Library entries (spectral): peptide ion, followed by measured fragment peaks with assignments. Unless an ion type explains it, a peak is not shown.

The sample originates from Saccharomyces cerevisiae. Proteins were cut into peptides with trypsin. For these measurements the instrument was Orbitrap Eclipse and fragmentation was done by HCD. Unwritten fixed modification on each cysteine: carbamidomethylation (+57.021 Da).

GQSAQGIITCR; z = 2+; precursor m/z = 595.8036
141.066	6	int(SA-H2O)
158.093	8	a2
159.077	7	int(SA)
169.061	27	b2-NH3
175.119	32	y1
186.088	39	b2
255.110	20	b3-H2O
256.094	7	b3-NH3
269.126	6	int(QSA-H2O)
273.121	20	b3
287.137	6	int(QSA)
326.147	15	b4-H2O
335.151	7	y2
344.159	9	b4
415.223	5	y7-H2O++
436.198	27	y3
549.283	48	y4
662.367	13	y5
719.388	100	y6
830.423	13	y7-NH3
847.446	62	y7
918.482	38	y8
1005.517	74	y9
Match confidence: 99%